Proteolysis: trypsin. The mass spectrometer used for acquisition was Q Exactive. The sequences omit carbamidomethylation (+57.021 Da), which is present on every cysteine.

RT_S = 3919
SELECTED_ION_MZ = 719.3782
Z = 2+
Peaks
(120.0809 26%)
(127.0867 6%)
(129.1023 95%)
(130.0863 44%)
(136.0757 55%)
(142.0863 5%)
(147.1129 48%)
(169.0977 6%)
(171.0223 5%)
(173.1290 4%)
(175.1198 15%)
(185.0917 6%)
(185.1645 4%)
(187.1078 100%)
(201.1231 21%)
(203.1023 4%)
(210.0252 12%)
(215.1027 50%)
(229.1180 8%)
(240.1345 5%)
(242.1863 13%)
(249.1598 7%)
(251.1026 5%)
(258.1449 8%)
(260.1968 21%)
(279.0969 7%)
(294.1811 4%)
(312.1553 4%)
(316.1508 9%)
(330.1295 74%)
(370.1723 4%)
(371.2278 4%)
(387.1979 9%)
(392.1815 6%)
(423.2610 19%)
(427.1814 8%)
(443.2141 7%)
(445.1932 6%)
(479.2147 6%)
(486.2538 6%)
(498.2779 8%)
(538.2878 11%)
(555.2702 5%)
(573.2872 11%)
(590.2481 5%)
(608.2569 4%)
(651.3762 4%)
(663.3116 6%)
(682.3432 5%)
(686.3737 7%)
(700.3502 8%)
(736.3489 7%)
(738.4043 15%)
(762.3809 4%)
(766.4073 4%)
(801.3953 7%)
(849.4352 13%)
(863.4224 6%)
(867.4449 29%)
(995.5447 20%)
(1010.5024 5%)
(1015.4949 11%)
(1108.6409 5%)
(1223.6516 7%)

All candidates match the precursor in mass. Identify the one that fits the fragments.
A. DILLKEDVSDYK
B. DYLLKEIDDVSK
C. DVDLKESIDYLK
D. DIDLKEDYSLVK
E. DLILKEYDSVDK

Candidate C: DVDLKESIDYLK.

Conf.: secure, 99%
Peaks accounted for:
mz,ion
129.1023,y1-H2O
130.0863,y1-NH3
136.0757,imm(Y)
147.1129,y1
173.1290,int. SI-CO
187.1078,a2
201.1231,int. SI
215.1027,b2
229.1180,int. DL
240.1345,int. KE-H2O
242.1863,y2-H2O
251.1026,int. DY-CO
258.1449,int. KE
260.1968,y2
279.0969,int. DY
316.1508,int. SID
330.1295,b3
371.2278,int. LKE
392.1815,int. IDY
423.2610,y3
443.2141,b4
445.1932,int. ESID
479.2147,int. SIDY
486.2538,int. DLKE
498.2779,y8^2
538.2878,y4
651.3762,y5
682.3432,b6-H2O
700.3502,b6
738.4043,y6
849.4352,y7-H2O
867.4449,y7
995.5447,y8
1015.4949,b9
1223.6516,y10